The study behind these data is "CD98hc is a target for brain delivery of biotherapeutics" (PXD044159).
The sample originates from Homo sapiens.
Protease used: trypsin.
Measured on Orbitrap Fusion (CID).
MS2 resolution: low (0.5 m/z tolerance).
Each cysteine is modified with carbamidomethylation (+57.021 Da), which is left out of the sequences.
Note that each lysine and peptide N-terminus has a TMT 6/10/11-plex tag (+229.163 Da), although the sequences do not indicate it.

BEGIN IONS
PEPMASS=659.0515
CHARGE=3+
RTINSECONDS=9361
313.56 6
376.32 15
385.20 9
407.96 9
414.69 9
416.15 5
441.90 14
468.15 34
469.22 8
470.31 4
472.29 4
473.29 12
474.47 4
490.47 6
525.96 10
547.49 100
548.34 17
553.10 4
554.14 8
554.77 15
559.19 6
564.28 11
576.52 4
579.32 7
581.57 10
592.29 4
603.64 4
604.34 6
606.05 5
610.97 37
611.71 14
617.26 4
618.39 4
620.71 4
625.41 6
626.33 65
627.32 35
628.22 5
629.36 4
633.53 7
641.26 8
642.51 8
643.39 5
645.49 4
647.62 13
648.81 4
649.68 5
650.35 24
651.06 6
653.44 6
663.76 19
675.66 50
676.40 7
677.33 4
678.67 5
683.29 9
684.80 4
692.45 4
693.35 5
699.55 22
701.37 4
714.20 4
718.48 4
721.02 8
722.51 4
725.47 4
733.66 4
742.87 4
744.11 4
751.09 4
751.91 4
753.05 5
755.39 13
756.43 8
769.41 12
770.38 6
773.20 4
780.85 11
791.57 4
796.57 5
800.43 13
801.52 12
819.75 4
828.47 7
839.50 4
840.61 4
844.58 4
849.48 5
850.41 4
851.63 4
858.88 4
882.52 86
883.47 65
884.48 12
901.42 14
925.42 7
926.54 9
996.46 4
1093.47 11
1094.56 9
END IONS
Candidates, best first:
1. LSEPLLPAGLEPGSPLR 99%
PTMs: only the fixed ones
Molecular formula: C87[13C]4H152N21[15N]O26
Monoisotopic mass: 1974.1353 Da
Intensity explained: 44%
Bond coverage: 11 of 16
Order not fixed by the main ion series: L1-E3, P4-L5, P12-G13, P15-L16
Fragment assignments:
385.20  y3
472.29  y4
525.96  b8 2+
547.49  y11 2+
554.77  b9 2+
559.19  b3
610.97  b10 2+
626.33  y6
627.32  y6 isotope
675.66  b11 2+
755.39  y7
756.43  y7 isotope
769.41  b5
770.38  b5 isotope
882.52  b6
901.42  b16 2+
925.42  y9
996.46  y10
1093.47  y11
1094.56  y11 isotope